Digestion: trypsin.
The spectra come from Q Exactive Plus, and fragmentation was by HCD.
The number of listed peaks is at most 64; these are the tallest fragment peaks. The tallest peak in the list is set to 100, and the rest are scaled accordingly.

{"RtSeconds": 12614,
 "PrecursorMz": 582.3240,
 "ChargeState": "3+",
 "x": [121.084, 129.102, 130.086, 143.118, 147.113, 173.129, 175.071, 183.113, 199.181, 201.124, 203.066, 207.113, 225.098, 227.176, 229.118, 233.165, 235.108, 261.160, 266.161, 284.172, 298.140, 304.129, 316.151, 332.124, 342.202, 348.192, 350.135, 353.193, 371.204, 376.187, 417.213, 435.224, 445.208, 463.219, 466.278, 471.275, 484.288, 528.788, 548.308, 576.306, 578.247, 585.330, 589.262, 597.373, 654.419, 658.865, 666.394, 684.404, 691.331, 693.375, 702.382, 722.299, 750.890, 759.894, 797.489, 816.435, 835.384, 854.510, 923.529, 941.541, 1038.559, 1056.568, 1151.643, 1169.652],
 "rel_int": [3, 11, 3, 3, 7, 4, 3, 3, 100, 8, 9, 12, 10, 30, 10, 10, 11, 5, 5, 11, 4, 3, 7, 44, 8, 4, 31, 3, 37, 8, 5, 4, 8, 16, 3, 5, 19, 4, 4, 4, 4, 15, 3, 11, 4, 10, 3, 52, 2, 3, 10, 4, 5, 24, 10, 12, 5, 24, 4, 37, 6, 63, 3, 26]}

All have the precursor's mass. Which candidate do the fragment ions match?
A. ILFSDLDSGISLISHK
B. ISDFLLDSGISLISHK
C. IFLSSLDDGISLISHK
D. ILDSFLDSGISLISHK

Option D: ILDSFLDSGISLISHK.

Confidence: fairly confident
Peak assignments: 147.113 [y1], 284.172 [y2], 371.204 [y3], 484.288 [y4], 597.373 [y5], 684.404 [y6], 797.489 [y7], 854.510 [y8], 941.541 [y9], 471.275 [y9++], 1056.568 [y10], 528.788 [y10++], 1169.652 [y11], 585.330 [y11++], 658.865 [y12++], 702.382 [y13++], 759.894 [y14++], 816.435 [y15++], 227.176 [b2], 342.202 [b3], 576.306 [b5], 129.102 [y1-H2O], 130.086 [y1-NH3], 266.161 [y2-H2O], 353.193 [y3-H2O], 466.278 [y4-H2O], 666.394 [y6-H2O], 923.529 [y9-H2O], 1038.559 [y10-H2O], 1151.643 [y11-H2O], 693.375 [y13-H2O++], 750.890 [y14-H2O++], 199.181 [a2], 548.308 [a5], 173.129 [int IS-CO], 175.071 [int DS-CO], 183.113 [int IS-H2O], 201.124 [int IS], 203.066 [int DS], 207.113 [int SF-CO], 225.098 [int SH], 229.118 [int LD], 233.165 [int FL-CO], 235.108 [int SF], 261.160 [int FL], 298.140 [int LDS-H2O], 316.151 [int LDS], 332.124 [int DSF-H2O], 348.192 [int SFL], 350.135 [int DSF], 376.187 [int FLD], 463.219 [int LDSF]